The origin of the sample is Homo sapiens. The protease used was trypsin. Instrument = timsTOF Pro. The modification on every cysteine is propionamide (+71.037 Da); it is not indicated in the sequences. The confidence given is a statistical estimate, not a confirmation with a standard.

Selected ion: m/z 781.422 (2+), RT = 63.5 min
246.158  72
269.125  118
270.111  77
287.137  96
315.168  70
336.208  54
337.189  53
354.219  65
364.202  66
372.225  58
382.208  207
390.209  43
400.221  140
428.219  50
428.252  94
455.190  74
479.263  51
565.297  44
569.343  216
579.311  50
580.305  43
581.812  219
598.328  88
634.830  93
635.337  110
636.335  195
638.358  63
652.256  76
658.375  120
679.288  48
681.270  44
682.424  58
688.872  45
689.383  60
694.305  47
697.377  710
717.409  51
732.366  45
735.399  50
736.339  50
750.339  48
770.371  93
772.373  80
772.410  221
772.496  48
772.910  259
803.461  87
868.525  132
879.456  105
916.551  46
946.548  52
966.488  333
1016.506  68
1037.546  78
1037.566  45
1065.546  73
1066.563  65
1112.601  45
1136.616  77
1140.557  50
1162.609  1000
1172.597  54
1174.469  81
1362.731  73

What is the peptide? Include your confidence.
1. QASLPVSGSVAGDFVK, probability 0.99

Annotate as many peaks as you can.
b3-H2O at 269.125, b3-NH3 at 270.111, b3 at 287.137, internal GSVA at 315.168, a4 at 372.225, b4-H2O at 382.208, b4 at 400.221, b5-H2O at 479.263, y5 at 565.297, b6-NH3 at 579.311, y12++ at 581.812, y6 at 636.335, y13++ at 638.358, y7 at 735.399, precursor-H2O++ at 772.410, precursor-NH3++ at 772.910, y9 at 879.456, y10 at 966.488, b12-NH3 at 1037.546, y11 at 1065.546, y12 at 1162.609, y14 at 1362.731

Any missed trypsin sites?
Missed sites: 0.

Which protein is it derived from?
Serine/threonine-protein kinase WNK2 (WNK2, Q9Y3S1), residues 1860 to 1875.

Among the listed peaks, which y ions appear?
y5, y6, y7, y9, y10, y11, y12, y13 and y14.

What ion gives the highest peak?
The ion observed at m/z 1162.609 is y12. It represents the last 12 residues (PVSGSVAGDFVK), charge 1+.